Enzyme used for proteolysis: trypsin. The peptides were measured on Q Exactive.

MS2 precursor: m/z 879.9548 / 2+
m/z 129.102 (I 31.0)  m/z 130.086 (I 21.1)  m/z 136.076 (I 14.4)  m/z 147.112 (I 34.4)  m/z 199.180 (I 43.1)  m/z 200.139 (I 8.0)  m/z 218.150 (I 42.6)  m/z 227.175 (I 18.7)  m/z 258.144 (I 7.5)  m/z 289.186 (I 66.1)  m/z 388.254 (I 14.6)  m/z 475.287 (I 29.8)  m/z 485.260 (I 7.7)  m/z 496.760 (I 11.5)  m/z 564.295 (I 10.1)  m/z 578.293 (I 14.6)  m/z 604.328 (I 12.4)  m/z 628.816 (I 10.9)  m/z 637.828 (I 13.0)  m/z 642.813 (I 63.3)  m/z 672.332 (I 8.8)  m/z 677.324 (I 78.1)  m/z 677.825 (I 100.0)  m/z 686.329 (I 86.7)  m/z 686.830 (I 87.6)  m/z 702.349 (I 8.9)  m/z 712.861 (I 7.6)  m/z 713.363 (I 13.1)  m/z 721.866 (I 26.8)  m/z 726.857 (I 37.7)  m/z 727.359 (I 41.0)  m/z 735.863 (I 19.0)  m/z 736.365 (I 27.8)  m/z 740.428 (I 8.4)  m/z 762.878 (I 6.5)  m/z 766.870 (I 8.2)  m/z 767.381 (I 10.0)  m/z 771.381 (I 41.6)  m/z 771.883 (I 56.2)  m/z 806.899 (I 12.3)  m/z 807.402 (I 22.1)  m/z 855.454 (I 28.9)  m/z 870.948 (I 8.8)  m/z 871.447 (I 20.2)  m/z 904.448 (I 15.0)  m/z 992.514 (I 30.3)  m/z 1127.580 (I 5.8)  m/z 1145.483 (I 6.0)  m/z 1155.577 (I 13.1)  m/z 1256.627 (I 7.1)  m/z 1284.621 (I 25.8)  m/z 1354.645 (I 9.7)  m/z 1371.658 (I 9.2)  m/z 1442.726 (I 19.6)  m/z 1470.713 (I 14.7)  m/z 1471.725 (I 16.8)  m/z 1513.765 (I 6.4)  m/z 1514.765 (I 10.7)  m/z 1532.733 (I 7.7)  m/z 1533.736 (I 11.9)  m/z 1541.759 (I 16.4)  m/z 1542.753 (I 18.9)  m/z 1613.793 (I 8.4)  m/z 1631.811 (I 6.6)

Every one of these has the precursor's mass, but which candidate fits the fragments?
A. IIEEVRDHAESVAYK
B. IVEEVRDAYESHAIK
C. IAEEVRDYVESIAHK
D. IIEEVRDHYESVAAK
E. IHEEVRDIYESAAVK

Answer D: IIEEVRDHYESVAAK.

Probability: 99%
Assignments: 129.10 = y1-H2O | 130.09 = y1-NH3 | 136.08 = immonium Y | 147.11 = y1 | 199.18 = a2 | 200.14 = y2-H2O | 218.15 = y2 | 227.18 = b2 | 258.14 = internal SVA | 289.19 = y3 | 388.25 = y4 | 475.29 = y5 | 485.26 = b4 | 496.76 = b8^2 | 578.29 = b9^2 | 604.33 = y6 | 628.82 = y11-H2O^2 | 637.83 = y11^2 | 642.81 = b10^2 | 677.32 = b11-H2O^2 | 677.83 = b11-H2O^2 iso1 | 686.33 = b11^2 | 686.83 = b11^2 iso1 | 702.35 = y12^2 | 726.86 = b12-H2O^2 | 727.36 = b12-H2O^2 iso1 | 735.86 = b12^2 | 736.37 = b12^2 iso1 | 740.43 = b6 | 766.87 = y13^2 | 771.38 = b13^2 | 771.88 = b13^2 iso1 | 806.90 = b14^2 | 807.40 = b14^2 iso1 | 855.45 = b7 | 870.95 = prec-H2O^2 | 871.45 = prec-NH3^2 | 904.45 = y8 | 992.51 = b8 | 1127.58 = a9 | 1155.58 = b9 | 1256.63 = y11-H2O | 1284.62 = b10 | 1371.66 = b11 | 1442.73 = a12 | 1470.71 = b12 | 1471.73 = b12 iso1 | 1513.77 = a13 | 1514.77 = a13 iso1 | 1532.73 = y13 | 1533.74 = y13 iso1 | 1541.76 = b13 | 1542.75 = b13 iso1